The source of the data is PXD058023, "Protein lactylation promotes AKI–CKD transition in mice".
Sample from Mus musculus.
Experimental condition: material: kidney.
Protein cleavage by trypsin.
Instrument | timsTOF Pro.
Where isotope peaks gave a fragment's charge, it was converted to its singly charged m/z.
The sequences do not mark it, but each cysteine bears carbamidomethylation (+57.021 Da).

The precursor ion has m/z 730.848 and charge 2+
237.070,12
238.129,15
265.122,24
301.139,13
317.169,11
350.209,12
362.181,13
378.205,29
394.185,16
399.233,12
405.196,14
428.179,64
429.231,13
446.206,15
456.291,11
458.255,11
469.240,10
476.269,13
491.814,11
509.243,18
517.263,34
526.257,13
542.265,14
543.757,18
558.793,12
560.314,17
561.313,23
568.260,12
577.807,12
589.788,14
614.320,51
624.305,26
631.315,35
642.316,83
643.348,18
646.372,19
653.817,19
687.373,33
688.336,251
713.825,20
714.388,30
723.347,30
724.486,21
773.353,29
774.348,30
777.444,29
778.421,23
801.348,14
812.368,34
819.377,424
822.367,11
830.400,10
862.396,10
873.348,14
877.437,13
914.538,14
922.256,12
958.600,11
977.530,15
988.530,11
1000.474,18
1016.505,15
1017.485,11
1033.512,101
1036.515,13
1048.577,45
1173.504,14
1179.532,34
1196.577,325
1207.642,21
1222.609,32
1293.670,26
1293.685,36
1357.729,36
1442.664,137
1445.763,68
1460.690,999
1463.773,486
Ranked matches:
- TYYK[hydroxyisobutyryl]MGNLDNR (probable, 90%)
Elemental formula: C63H97N17O21S
Calculated monoisotopic mass: 1459.6766 Da
Matched intensity: 60%
Protein: ATP-binding cassette sub-family D member 3 (Abcd3, P55096)
Taxon: Mus musculus
Specificity: one end was not made by the enzyme
Annotated peaks:
b2	265.12
b3	428.18
int YK[hydroxyisobutyryl]M	509.24
y4	517.26
y9-H2O++	589.79
a4	614.32
b4-H2O	624.31
y5	631.32
b4	642.32
y6	688.34
b5	773.35
b6-H2O	812.37
y7	819.38
y8	1033.51
y9-NH3	1179.53
y9	1196.58
prec	1460.69